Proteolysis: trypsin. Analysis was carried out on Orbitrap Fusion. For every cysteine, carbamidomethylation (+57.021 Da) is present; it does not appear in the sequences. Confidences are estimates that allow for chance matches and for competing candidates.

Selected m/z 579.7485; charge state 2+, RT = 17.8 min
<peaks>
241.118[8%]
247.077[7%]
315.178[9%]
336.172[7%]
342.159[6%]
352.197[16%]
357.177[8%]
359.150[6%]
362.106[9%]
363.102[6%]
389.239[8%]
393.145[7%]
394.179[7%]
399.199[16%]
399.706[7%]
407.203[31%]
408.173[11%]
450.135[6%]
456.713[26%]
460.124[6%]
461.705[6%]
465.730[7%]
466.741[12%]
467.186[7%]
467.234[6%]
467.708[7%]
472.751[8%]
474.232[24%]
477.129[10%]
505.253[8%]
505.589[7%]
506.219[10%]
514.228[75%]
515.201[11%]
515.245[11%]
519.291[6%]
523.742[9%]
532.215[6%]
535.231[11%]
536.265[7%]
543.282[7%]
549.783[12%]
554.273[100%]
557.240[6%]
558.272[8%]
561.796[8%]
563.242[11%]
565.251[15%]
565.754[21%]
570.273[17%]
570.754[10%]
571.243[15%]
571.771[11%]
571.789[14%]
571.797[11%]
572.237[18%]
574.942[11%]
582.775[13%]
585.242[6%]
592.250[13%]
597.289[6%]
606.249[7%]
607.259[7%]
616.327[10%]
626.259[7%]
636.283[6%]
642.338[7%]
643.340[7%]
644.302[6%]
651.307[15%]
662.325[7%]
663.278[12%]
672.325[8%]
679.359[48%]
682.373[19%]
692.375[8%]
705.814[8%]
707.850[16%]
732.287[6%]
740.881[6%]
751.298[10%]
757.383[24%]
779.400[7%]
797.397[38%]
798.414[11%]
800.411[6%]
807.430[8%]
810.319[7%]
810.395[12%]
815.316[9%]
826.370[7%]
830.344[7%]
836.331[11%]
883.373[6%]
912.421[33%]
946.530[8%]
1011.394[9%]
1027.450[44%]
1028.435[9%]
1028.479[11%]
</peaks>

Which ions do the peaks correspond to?
y3 = 407.20, y4 = 554.27, y5 = 682.37, y6 = 797.40, y6++ = 399.20, y7 = 912.42, y7++ = 456.71, y8 = 1027.45, y8++ = 514.23, b2 = 247.08, b3 = 362.11, b4 = 477.13, y4-H2O = 536.27, y6-H2O = 779.40, precursor-H2O++ = 570.75, precursor-NH3++ = 571.24

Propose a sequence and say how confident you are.
MDDDKFTMR
ID confidence: near certain

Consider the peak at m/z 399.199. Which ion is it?
Peak m/z 399.199 -> y6++: the last 6 residues (DKFTMR), charge 2+.

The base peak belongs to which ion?
Identity of m/z 554.273: y4 - the last 4 residues (FTMR), charge 1+.

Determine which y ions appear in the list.
y3, y4, y5, y6, y7 and y8.

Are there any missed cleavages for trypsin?
Number missed: 1, directly after K5.